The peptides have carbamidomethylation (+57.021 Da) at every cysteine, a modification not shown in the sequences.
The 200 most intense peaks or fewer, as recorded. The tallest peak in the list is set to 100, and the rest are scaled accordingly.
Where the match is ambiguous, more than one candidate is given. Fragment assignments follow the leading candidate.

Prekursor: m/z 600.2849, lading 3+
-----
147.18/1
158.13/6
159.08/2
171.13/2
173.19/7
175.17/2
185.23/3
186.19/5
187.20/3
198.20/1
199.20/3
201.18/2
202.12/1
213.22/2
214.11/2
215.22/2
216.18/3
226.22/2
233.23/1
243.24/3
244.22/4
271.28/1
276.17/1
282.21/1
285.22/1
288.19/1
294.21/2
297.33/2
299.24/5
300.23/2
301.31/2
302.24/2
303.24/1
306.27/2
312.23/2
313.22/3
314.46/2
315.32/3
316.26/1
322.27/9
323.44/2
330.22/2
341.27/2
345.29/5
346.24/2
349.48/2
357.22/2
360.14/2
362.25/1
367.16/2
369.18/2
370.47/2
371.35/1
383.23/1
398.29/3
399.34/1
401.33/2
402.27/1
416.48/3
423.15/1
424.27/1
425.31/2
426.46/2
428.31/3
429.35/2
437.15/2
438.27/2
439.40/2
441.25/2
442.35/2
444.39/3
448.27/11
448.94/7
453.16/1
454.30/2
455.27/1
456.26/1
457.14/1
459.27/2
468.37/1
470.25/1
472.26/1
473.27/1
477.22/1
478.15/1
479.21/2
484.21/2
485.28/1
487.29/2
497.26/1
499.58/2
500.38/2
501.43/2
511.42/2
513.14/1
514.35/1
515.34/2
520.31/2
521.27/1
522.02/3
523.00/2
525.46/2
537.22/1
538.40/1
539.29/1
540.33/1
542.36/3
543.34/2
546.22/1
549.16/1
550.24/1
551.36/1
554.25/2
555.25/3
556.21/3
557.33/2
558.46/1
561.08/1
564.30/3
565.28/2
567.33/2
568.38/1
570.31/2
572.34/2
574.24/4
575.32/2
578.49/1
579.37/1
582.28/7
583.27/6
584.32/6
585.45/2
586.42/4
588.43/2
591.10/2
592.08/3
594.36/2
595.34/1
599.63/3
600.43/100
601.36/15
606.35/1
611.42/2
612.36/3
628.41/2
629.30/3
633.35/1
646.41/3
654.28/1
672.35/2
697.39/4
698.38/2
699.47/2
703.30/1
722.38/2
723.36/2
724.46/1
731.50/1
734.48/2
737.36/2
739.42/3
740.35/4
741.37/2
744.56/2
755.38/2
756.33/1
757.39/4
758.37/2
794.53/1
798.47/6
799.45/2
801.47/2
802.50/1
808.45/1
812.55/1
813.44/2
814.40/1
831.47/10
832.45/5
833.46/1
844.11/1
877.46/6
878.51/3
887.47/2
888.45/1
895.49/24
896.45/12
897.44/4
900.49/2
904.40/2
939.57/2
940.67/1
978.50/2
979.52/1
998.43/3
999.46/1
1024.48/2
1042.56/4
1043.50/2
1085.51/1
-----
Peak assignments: y1 = 175.17, y2 = 322.27, y4 = 584.32, y5 = 697.39, y6 = 798.47, y7 = 895.49, y7^2 = 448.27, y8 = 1042.56, y8^2 = 522.02, b2 = 186.19, b3 = 299.24, b4 = 428.31, b5 = 542.36, b7 = 757.39, b8 = 904.40, y4-NH3 = 567.33, b6-NH3 = 612.36, a3 = 271.28, y4 iso1 = 585.45, y5 iso1 = 698.38, b7 iso1 = 758.37, y6 iso1 = 799.45, y7 iso1 = 896.45, y8 iso1 = 1043.50
Putative IDs: {"NALENSQFPTIM(+15.99)DFR": 0.99}
Mods: oxidation on M12 | Mass error: -1.5 ppm

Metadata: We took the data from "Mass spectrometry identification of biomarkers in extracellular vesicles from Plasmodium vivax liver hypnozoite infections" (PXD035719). Conditions of this sample: material: plasma extracellular vesicles. The peptides come from proteins digested with trypsin. Fragmentation: HCD; instrument: Orbitrap Fusion Lumos. Low-resolution MS/MS; allow 0.5 m/z on fragment masses.